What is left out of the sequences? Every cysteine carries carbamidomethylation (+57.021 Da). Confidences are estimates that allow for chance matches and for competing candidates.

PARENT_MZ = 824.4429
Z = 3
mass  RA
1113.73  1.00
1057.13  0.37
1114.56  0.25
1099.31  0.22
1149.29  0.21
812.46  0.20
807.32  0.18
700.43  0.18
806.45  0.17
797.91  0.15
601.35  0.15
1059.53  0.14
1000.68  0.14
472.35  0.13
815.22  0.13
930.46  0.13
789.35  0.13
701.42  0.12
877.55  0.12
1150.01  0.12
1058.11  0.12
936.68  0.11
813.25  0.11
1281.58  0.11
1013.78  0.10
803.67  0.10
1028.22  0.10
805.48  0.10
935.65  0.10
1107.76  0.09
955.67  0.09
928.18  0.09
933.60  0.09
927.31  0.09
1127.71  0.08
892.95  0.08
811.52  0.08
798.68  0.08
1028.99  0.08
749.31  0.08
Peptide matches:
#1 GTVIDIEEEISILETEVEILAR (90%)
Precursor error: +0.6 ppm; Precursor neutral mass: 2470.307 Da; Order not fixed by the main ion series: G1-V3, I4-L13, T15-E16
Assigned peaks: 472.35 y4; 601.35 y5; 700.43 y6; 930.46 y8; 1059.53 y9; 1107.76 y19^2; 1000.68 b18^2; 1057.13 b19^2; 1113.73 b20^2; 1149.29 b21^2; 812.46 y7-NH3; 877.55 b16-H2O^2

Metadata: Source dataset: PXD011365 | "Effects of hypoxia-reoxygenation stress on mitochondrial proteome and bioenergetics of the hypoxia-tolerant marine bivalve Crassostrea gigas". Species sampled: Magallana gigas. Experimental condition: material: gill mitochondria; extract: phosphoprotein-enriched mitochondrial proteins. The protease here was trypsin. Fragment masses are of low resolution, good to about 0.5 m/z.